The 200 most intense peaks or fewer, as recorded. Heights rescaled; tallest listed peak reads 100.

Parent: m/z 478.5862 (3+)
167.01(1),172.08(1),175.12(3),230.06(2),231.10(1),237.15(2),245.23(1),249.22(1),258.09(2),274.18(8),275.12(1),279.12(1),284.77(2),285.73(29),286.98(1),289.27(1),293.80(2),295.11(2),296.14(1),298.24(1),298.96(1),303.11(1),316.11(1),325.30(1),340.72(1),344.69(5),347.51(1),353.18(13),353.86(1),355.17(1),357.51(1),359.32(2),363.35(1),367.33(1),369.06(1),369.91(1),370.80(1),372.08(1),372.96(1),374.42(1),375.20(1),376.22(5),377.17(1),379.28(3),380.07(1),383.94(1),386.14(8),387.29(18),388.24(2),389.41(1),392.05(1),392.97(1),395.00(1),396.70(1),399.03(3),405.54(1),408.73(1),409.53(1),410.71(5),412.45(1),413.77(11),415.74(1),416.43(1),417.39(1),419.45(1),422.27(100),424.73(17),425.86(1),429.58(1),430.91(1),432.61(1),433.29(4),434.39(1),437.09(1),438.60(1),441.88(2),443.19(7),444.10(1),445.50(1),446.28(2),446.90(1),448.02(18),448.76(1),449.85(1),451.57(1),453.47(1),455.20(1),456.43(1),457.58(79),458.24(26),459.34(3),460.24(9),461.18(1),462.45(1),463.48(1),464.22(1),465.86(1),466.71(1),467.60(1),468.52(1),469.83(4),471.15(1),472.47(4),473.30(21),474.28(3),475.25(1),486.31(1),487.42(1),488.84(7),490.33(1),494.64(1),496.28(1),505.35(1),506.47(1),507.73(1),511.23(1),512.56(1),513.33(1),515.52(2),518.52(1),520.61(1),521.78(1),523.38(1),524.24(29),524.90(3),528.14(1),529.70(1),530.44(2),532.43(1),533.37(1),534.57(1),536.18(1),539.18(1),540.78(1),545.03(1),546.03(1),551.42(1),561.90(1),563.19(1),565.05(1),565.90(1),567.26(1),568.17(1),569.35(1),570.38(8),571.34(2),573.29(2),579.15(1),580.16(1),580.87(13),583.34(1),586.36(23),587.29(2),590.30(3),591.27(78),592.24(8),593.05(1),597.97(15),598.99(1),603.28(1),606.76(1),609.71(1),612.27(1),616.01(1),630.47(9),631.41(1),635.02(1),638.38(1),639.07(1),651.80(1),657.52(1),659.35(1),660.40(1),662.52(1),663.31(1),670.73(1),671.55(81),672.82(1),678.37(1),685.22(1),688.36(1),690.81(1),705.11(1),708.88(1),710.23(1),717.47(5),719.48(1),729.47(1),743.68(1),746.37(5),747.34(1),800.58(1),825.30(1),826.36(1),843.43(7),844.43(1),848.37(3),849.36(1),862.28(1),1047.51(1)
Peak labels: [(175.12, "y1 +R"), (274.18, "y2 +V"), (387.29, "y3 +L"), (458.24, "y4 +A"), (586.36, "y5 +Q"), (746.37, "y6 +C[Carbamidomethyl]"), (843.43, "y7 +P"), (422.27, "y7++"), (460.24, "b2 +[TMT6plex]-TE"), (591.27, "b3 +M"), (848.37, "b5 +PC[Carbamidomethyl]"), (424.73, "b5++"), (488.84, "b6++ +Q"), (524.24, "b7++ +A"), (580.87, "b8++ +L"), (630.47, "b9++ +V"), (388.24, "y3 M+1"), (459.34, "y4 M+1"), (461.18, "b2 M+1"), (587.29, "y5 M+1"), (592.24, "b3 M+1"), (747.34, "y6 M+1"), (844.43, "y7 M+1"), (849.36, "b5 M+1")]
Peptide call: [TMT6plex]-TEMPC[Carbamidomethyl]QALVR
ID confidence: 99%
Elemental formula: C57[13C]4H105N16[15N]O18S2
Precursor mass error: -0.1 ppm
Bonds covered: 8 of 9
Species: Homo sapiens
Neutral mass: 1432.737 Da

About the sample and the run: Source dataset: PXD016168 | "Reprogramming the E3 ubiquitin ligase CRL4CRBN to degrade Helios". Source species: Homo sapiens. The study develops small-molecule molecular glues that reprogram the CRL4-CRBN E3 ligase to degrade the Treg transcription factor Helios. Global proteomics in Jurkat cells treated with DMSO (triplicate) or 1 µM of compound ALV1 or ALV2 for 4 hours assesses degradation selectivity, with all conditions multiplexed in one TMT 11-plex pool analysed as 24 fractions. Sample details: run type: fraction series; strain: Jurkat; material: cells; health: T-cell acute lymphoblastic leukemia cell line; time: 4 hours; tmt channels: vehicle (DMSO) x3, ALV1 1 µM, ALV2 1 µM; fraction: 6. Proteins were subjected to digestion with trypsin. For these measurements the instrument was Orbitrap Fusion Lumos and fragmentation was done by CID. Expect fragment mass errors of up to 0.5 m/z.